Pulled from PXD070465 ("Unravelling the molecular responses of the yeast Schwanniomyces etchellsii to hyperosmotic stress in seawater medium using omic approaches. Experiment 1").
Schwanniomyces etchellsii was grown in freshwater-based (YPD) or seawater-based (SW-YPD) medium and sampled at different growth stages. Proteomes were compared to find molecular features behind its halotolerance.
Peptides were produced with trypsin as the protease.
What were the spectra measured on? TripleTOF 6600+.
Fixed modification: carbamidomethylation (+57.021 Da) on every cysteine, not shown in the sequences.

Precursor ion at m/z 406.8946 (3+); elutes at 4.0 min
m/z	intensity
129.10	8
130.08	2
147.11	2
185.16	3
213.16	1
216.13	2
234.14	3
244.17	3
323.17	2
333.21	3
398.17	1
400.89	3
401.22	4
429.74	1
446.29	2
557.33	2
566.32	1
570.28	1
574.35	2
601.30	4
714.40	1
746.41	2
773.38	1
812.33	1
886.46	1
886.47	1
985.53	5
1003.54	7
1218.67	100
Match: SKEKGDQLVSK
P(correct): 0.99
Modifications: none
Elemental formula: C51H91N15O19
Calculated mass: 1217.6616 Da
Precursor error: +0.3 ppm
Bonds covered: 8 of 10
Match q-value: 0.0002
Neutral mass: 1217.662 Da
Ion assignments: 1218.67: parent | 129.10: y(1)-H2O | 1003.54: y(9) | 985.53: b(9) | 401.22: parent-NH3+++ | 234.14: y(2) | 333.21: y(3) | 400.89: parent-H2O+++ | 147.11: y(1) | 746.41: y(7) | 323.17: b(6)++ | 216.13: b(2) | 446.29: y(4) | 574.35: y(5) | 130.08: y(1)-NH3 | 557.33: y(5)-NH3 | 773.38: b(7) | 886.46: b(8) | 566.32: y(10)++